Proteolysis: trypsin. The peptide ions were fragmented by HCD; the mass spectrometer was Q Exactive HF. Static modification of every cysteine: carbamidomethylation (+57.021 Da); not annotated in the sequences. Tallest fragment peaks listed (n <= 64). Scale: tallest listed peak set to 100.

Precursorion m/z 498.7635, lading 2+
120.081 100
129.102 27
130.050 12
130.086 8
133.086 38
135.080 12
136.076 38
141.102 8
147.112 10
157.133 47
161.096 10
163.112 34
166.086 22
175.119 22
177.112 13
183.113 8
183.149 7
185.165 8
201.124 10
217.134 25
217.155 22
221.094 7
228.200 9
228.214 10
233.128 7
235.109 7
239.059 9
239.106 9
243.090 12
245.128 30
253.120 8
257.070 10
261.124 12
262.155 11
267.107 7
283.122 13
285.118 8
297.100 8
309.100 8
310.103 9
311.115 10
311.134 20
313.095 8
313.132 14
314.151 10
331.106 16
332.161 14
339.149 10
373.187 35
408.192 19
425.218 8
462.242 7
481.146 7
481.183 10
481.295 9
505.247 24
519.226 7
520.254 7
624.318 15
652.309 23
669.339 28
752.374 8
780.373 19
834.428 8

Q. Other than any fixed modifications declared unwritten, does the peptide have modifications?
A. No, none.

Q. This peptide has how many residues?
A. 8 residues long.

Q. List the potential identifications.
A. FPYPFQVV (0.95)

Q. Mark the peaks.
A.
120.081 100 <imm. F>
129.102 27 <unassigned>
130.050 12 <unassigned>
130.086 8 <unassigned>
133.086 38 <unassigned>
135.080 12 <unassigned>
136.076 38 <imm. Y>
141.102 8 <unassigned>
147.112 10 <unassigned>
157.133 47 <unassigned>
161.096 10 <unassigned>
163.112 34 <unassigned>
166.086 22 <unassigned>
175.119 22 <unassigned>
177.112 13 <unassigned>
183.113 8 <unassigned>
183.149 7 <unassigned>
185.165 8 <unassigned>
201.124 10 <unassigned>
217.134 25 <a2>
217.155 22 <y2>
221.094 7 <unassigned>
228.200 9 <unassigned>
228.214 10 <unassigned>
233.128 7 <unassigned>
235.109 7 <unassigned>
239.059 9 <unassigned>
239.106 9 <unassigned>
243.090 12 <unassigned>
245.128 30 <b2>
253.120 8 <unassigned>
257.070 10 <unassigned>
261.124 12 <unassigned>
262.155 11 <unassigned>
267.107 7 <unassigned>
283.122 13 <unassigned>
285.118 8 <unassigned>
297.100 8 <unassigned>
309.100 8 <unassigned>
310.103 9 <unassigned>
311.115 10 <unassigned>
311.134 20 <unassigned>
313.095 8 <unassigned>
313.132 14 <unassigned>
314.151 10 <unassigned>
331.106 16 <unassigned>
332.161 14 <unassigned>
339.149 10 <unassigned>
373.187 35 <internal PFQ>
408.192 19 <b3>
425.218 8 <unassigned>
462.242 7 <unassigned>
481.146 7 <unassigned>
481.183 10 <unassigned>
481.295 9 <unassigned>
505.247 24 <b4>
519.226 7 <unassigned>
520.254 7 <unassigned>
624.318 15 <a5>
652.309 23 <b5>
669.339 28 <unassigned>
752.374 8 <a6>
780.373 19 <b6>
834.428 8 <unassigned>

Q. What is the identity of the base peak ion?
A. Assignment for m/z 120.081: imm. F, i.e. the immonium ion of phenylalanine.

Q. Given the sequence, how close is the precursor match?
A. Error +0.8 ppm vs. calculated m/z 498.7631.